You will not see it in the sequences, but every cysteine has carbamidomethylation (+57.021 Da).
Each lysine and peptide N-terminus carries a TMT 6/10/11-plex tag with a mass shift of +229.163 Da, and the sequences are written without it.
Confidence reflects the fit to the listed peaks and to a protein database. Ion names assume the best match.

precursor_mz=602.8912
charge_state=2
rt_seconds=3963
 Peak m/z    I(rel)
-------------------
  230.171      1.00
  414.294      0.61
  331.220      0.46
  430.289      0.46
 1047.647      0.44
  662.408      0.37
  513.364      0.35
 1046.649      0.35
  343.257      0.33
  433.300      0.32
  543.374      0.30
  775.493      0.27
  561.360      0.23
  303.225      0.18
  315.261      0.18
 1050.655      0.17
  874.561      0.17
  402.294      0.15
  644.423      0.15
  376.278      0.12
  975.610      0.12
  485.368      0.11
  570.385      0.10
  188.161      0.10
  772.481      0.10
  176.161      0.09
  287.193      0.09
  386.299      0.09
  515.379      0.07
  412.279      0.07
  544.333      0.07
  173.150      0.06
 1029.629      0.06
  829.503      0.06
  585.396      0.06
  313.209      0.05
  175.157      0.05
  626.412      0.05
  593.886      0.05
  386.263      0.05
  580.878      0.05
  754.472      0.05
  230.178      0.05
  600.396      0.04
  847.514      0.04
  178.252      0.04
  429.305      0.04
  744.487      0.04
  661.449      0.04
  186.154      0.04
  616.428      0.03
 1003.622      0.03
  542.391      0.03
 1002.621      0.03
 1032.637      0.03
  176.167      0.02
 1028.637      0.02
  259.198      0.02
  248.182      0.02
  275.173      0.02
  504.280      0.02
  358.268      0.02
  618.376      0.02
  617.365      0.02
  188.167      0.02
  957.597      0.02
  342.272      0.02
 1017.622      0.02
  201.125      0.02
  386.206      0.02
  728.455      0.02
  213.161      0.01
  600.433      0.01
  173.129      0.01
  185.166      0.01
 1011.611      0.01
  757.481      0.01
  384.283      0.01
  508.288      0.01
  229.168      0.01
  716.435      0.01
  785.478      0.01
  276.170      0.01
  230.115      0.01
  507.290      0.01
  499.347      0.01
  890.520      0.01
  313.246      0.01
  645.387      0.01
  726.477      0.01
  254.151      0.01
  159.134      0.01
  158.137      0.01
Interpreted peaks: 376.278 (y1+ +K), 433.300 (y2+ +G), 561.360 (y3+ +Q), 662.408 (y4+ +T), 775.493 (y5+ +L), 874.561 (y6+ +V), 331.220 (b1+ +T), 430.289 (b2+ +V), 543.374 (b3+ +L), 644.423 (b4+ +T), 772.481 (b5+ +Q), 829.503 (b6+ +G), 358.268 (y1-H2O+), 544.333 (y3-NH3+), 645.387 (y4-NH3+), 757.481 (y5-H2O+), 412.279 (b2-H2O+), 626.412 (b4-H2O+), 754.472 (b5-H2O+), 303.225 (a1+), 402.294 (a2+), 515.379 (a3+), 616.428 (a4+), 744.487 (a5+), 593.886 (precursor-H2O++), 185.166 (int. VL-CO), 213.161 (int. VL), 230.115 (int. TQ), 230.171 (intact tag)
Rank 1: TVLTQGK
ID confidence: 99%
Modified residues: only the fixed ones
Calculated mass: 1203.7593 Da
Precursor mass error: +7.1 ppm
Share of listed intensity explained: 52%
Backbone bonds with an ion: 6 of 6
Species: Desulfitobacterium hafniense
Order taken from the database: none

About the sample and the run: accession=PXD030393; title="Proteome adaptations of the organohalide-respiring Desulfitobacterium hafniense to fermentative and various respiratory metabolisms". Taxon: Desulfitobacterium hafniense DCB-2. Experimental condition: strain: DCB-2; material: cells; extract: OFF-Gel peptide fraction; fraction: 12. Protease for the digest: trypsin. For these measurements the instrument was Orbitrap Fusion Lumos and fragmentation was done by HCD.